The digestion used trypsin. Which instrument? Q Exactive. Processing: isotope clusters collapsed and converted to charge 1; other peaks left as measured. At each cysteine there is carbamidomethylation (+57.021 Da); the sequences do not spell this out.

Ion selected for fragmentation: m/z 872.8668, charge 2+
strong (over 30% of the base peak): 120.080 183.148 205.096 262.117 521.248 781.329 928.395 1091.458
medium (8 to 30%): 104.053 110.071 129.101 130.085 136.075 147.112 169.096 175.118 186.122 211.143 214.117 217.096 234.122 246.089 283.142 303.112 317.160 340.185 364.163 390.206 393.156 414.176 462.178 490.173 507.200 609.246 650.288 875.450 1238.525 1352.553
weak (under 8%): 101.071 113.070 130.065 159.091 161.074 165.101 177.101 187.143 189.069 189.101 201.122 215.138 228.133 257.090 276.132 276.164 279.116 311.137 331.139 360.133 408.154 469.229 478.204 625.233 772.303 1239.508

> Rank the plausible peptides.
FGGMNFYFMEMNTR
Posterior probability: 99%

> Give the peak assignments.
y_1 = 175.118, y_2 = 276.164, y_3 = 390.206, y_4 = 521.248, y_5 = 650.288, y_6 = 781.329, y_7 = 928.395, y_8 = 1091.458, y_9 = 1238.525, b_2 = 205.096, b_3 = 262.117, b_4 = 393.156, b_5 = 507.200, b_5-NH3 = 490.173, a_2 = 177.101, a_3 = 234.122, GM-CO internal = 161.074, GM internal = 189.069, MN internal = 246.089, FM internal = 279.116, FY-CO internal = 283.142, GMN internal = 303.112, FY internal = 311.137, GGMN internal = 360.133, FME internal = 408.154, immonium M = 104.053, immonium F = 120.080, immonium Y = 136.075

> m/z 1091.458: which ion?
The m/z 1091.458 peak is y_8, meaning the last 8 residues (YFMEMNTR), charge 1+.